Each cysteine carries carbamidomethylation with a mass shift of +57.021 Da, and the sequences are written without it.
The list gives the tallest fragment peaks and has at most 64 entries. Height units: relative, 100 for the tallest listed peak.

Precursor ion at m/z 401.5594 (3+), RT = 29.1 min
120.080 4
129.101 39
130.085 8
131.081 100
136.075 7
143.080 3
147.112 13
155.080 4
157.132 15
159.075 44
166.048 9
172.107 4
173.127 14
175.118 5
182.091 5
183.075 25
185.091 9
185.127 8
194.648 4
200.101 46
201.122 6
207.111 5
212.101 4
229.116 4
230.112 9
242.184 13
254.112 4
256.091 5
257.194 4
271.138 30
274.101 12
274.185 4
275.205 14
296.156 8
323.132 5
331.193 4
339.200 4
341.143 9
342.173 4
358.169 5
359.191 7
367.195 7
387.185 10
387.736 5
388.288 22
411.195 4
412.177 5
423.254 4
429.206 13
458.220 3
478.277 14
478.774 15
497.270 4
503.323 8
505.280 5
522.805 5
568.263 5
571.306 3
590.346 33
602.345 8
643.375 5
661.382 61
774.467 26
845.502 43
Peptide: SAAQALASDLKK (very strong, 99%)
Mass error: -8.5 ppm; Bonds covered: 9 of 11; Protein match: Testis-expressed protein 13A (TEX13A, Q9BXU3)
Ions assigned:
* 129.10 = y1-H2O
* 130.09 = y1-NH3
* 131.08 = a2
* 143.08 = internal AA
* 147.11 = y1
* 157.13 = internal AL-CO
* 159.08 = b2
* 172.11 = internal AQ-CO
* 185.13 = internal AL
* 194.65 = y3^2
* 200.10 = internal AQ
* 201.12 = internal DL-CO
* 212.10 = b3-H2O
* 229.12 = internal DL
* 230.11 = b3
* 242.18 = internal LK
* 256.09 = internal ASD-H2O
* 257.19 = y2-H2O
* 271.14 = internal AAQ
* 274.10 = internal ASD
* 275.21 = y2
* 331.19 = y6^2
* 341.14 = b4-NH3
* 342.17 = internal AAQA
* 358.17 = b4
* 387.19 = internal LASD
* 387.74 = y7^2
* 388.29 = y3
* 411.20 = b5-H2O
* 412.18 = b5-NH3
* 423.25 = y8^2
* 429.21 = b5
* 478.28 = y9-H2O^2
* 478.77 = y9-NH3^2
* 522.81 = y10^2
* 590.35 = y5
* 643.38 = y6-H2O
* 661.38 = y6
* 774.47 = y7
* 845.50 = y8

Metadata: Taxonomy: Homo sapiens. Cleaved with trypsin. Fragmentation by HCD.